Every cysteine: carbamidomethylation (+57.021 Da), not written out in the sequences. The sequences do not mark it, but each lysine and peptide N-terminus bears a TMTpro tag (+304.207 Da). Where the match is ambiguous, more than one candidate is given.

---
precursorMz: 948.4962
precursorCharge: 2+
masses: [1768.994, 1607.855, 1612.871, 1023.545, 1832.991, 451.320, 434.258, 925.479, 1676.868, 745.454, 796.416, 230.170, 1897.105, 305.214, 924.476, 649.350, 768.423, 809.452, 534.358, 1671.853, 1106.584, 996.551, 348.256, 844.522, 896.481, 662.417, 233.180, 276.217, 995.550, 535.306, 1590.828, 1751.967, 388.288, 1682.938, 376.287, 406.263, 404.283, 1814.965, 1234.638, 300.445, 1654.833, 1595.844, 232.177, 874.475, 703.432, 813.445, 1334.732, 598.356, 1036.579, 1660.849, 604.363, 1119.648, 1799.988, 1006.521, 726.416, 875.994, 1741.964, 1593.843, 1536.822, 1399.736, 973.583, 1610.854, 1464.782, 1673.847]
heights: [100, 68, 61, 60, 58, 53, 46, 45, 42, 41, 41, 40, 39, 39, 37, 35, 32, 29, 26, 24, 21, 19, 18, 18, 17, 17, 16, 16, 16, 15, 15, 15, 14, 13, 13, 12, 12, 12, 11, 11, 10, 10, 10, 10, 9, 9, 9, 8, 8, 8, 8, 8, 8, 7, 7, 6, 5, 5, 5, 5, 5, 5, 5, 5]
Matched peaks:
- 305.214: intact tag
- 406.263: a_1
- 434.258: b_1
- 451.320: y_1
- 534.358: y_2-CH4SO
- 535.306: b_2
- 598.356: y_2
- 649.350: b_3
- 662.417: y_3-CH4SO
- 726.416: y_3
- 768.423: a_4
- 796.416: b_4
- 809.452: y_4-CH4SO
- 896.481: a_5
- 924.476: b_5
- 995.550: a_6
- 996.551: a_6 iso1
- 1006.521: b_6-NH3
- 1023.545: b_6
- 1036.579: y_6-CH4SO
- 1106.584: b_7-CH4SO
- 1234.638: b_8-CH4SO
Peptide call: ETNFQVM[Oxidation]QM[Oxidation]K 99%
Modified residues: oxidation on M7 and oxidation on M9 | Mass error: +0.0 ppm | Explained intensity: 40% | Backbone bonds with an ion: 9 of 9 | Protein: Cytoskeleton-associated protein 5 (CKAP5, Q14008) | Order not fixed by the main ion series: none

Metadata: This one is from Homo sapiens. The sample was digested using trypsin. The mass spectrometer used for acquisition was Q Exactive HF-X. The peak lists were processed by MaxQuant, which moves fragments of known charge to their 1+ m/z.